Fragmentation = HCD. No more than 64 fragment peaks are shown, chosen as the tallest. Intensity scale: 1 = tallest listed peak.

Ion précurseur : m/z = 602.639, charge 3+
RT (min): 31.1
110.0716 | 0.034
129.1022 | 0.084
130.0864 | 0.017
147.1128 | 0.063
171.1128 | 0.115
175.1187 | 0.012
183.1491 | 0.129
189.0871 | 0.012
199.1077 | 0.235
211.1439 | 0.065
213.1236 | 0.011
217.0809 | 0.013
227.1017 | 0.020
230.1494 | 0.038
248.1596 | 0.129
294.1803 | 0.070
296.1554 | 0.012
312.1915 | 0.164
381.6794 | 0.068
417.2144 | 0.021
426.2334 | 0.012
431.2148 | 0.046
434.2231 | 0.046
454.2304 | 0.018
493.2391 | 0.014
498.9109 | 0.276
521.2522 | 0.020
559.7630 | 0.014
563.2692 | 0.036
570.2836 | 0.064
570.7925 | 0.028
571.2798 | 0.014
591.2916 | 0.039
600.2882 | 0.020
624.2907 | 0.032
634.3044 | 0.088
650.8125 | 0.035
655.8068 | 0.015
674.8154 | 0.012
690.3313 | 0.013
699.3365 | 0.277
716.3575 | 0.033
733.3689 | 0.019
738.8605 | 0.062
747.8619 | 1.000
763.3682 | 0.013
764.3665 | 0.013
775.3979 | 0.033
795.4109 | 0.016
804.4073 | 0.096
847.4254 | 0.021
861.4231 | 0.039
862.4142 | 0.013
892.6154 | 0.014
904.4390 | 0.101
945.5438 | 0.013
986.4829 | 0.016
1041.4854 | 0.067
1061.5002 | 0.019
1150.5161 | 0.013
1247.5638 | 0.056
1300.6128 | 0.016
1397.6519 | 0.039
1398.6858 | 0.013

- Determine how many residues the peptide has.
  18 residues in total.

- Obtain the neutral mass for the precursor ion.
  Computed: 1804.895 Da. Method: (m/z − 1.00728) × 3.

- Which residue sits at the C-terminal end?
  Lysine, i.e. K.

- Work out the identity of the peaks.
  H immonium = 110.07; y1-H2O = 129.10; y1-NH3 = 130.09; y1 = 147.11; a2 = 171.11; int(PL-CO) = 183.15; int(TS) = 189.09; b2 = 199.11; int(PL) = 211.14; y2-H2O = 230.15; y2 = 248.16; b3-H2O = 294.18; b3 = 312.19; y4 = 434.22; int(PPTSA) = 454.23; y15+++ = 498.91; y10++ = 521.25; y5 = 563.27; y12-H2O++ = 591.29; y12++ = 600.29; y6 = 634.30; y13++ = 650.81; y14-H2O++ = 690.33; y14++ = 699.34; y7-NH3 = 716.36; y7 = 733.37; y15-H2O++ = 738.86; y15++ = 747.86; y16-H2O++ = 795.41; y16++ = 804.41; y8 = 847.43; y9 = 904.44; y10 = 1041.49; y13 = 1300.61; y14 = 1397.65

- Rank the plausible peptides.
  TPLPPTSAHGNVAEGETK (prob. 0.99)